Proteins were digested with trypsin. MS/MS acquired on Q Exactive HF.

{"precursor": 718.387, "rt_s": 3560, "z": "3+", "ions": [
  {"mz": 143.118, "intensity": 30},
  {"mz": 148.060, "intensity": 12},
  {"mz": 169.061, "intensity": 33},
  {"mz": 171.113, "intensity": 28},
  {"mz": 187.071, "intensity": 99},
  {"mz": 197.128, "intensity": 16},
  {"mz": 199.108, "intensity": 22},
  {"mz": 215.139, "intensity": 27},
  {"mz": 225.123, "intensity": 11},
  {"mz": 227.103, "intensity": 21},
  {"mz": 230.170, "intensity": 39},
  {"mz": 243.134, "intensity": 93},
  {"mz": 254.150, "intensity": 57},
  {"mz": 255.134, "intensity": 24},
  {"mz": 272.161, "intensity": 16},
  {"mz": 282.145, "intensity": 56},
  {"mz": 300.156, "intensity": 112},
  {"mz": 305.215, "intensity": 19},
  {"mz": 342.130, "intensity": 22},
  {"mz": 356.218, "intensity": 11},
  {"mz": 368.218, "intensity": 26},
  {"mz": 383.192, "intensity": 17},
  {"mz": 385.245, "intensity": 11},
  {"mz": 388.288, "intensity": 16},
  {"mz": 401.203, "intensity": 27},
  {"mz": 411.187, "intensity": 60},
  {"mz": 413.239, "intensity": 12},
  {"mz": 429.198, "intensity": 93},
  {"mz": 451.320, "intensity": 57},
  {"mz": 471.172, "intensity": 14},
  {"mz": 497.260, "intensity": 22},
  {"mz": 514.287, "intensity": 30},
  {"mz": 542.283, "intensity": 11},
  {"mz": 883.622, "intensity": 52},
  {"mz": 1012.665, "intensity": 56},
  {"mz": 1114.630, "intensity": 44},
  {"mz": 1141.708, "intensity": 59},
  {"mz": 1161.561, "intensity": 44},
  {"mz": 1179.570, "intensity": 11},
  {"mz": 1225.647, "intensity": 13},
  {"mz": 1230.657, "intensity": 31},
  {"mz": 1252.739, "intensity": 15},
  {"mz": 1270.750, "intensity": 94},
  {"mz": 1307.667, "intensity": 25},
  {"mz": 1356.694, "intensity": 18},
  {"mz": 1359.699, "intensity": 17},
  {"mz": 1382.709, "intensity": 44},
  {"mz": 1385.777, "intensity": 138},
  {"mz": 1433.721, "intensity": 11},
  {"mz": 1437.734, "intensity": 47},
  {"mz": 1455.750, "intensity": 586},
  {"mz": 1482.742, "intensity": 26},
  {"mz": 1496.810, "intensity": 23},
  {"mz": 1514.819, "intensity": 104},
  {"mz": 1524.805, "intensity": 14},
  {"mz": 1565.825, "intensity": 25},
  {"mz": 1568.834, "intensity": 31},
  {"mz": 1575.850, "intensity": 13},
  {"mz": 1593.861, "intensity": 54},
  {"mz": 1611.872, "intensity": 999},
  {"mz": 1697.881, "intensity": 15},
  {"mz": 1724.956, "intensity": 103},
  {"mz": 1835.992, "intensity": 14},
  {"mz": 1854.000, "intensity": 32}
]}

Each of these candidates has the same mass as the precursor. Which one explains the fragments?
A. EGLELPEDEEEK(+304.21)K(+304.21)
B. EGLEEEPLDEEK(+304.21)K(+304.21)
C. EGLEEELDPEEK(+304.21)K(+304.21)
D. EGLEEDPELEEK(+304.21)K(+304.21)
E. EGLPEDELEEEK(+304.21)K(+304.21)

Option A. Matches (b and y ions) = 14 for A, 9 for B, 9 for C, 9 for D and 8 for E.

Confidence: very high
Ion assignments:
143.12 internal-GL-CO
169.06 b2-H2O
171.11 internal-GL
187.07 b2
199.11 internal-PE-CO
215.14 internal-LE-CO
225.12 internal-LE-H2O
227.10 internal-PE
243.13 internal-LE
272.16 a3
282.15 b3-H2O
300.16 b3
305.22 intact tag
342.13 internal-PED
356.22 internal-LEL
401.20 a4
411.19 b4-H2O
413.24 internal-GLEL
429.20 b4
451.32 y1
471.17 internal-PEDE
514.29 a5
542.28 b5
883.62 y2
1012.67 y3
1141.71 y4
1252.74 y5-H2O
1270.75 y5
1385.78 y6
1496.81 y7-H2O
1514.82 y7
1593.86 y8-H2O
1611.87 y8
1724.96 y9
1835.99 y10-H2O
1854.00 y10